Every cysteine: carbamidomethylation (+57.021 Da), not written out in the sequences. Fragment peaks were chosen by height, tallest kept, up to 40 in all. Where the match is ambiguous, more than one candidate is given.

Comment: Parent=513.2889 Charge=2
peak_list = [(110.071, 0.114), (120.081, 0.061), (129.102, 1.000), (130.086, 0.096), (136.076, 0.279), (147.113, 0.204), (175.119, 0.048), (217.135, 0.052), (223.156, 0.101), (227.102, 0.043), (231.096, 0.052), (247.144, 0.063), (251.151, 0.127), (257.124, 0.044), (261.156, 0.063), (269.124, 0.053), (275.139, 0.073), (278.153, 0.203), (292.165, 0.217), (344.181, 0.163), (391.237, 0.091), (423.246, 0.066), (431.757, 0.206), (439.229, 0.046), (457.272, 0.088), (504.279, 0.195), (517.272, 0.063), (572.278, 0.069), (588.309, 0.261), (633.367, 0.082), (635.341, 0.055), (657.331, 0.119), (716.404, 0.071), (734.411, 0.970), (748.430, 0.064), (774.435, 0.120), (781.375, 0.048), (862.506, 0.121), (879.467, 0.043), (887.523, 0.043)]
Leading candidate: YKTEIIMK (confident)
Modifications: none | Elemental formula: C47H80N10O13S | Precursor mass error: +0.5 ppm | Explained intensity: 74% | Bond coverage: 6 of 7 | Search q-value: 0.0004 | Precursor neutral mass: 1024.563 Da | Peptide ends: one end was not made by the enzyme | Order taken from the database: E4-I5
Fragment matches:
  129.102 y1-H2O
  130.086 y1-NH3
  136.076 imm(Y)
  147.113 y1
  231.096 TE internal
  275.139 b2-NH3
  278.153 y2
  292.165 b2
  344.181 TEI internal
  391.237 y3
  423.246 y7-NH3++
  431.757 y7++
  457.272 TEII internal
  504.279 p-H2O++
  633.367 y5
  635.341 b5
  716.404 y6-H2O
  734.411 y6
  748.430 b6
  862.506 y7
  879.467 b7

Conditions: Experimental condition: run type: standard; material: synthetic tryptic peptide pool. Instrument = Orbitrap Fusion ETD; fragmentation = HCD. No biological sample was used; the peptides were synthesised.